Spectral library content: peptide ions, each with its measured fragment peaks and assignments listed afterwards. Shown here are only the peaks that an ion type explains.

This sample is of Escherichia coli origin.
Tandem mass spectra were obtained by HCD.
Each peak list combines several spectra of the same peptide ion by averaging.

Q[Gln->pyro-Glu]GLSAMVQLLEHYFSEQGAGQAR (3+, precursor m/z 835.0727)
120.081|100 F immonium
136.076|47 Y immonium
173.129|17 int. LS-CO
175.119|45 y1
183.113|20 int. LS-H2O
201.123|20 int. LS
215.140|21 int. LE-CO
228.135|22 int. VQ
242.150|16 int. QL
243.135|15 int. LE
254.150|29 a3
282.147|20 b3
351.166|76 b4-H2O
369.177|29 b4
422.204|95 b5-H2O
431.236|19 y4
440.215|54 b5
559.294|31 y6
571.258|24 b6
903.427|40 y9
908.936|22 b16++
966.983|23 y17++
1050.500|44 y10
1213.560|30 y11
Confidence: high

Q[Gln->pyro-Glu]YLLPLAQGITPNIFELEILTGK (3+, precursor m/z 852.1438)
200.104|7 int. AQ
204.135|15 y2
212.104|36 int. PN
257.125|9 int. AQG
282.182|38 int. PLA
299.173|9 int. QGI
305.183|33 y3
325.188|25 int. PNI
360.193|27 a3
388.188|100 b3
410.240|33 int. PLAQ
418.268|22 y4
467.262|24 int. PLAQG
473.279|9 a4
501.273|18 b4
531.356|12 y5
601.299|9 int. PNIFE
660.398|12 y6
687.390|8 y12++
773.481|18 y7
892.491|8 b8-H2O
902.522|16 y8
967.531|6 b9
1027.587|22 y19++
1049.590|43 y9
1162.681|9 y10
1276.727|7 y11
1373.770|49 y12
1457.779|14 y13-NH3
1474.818|24 y13
1644.922|12 y15
Confidence: high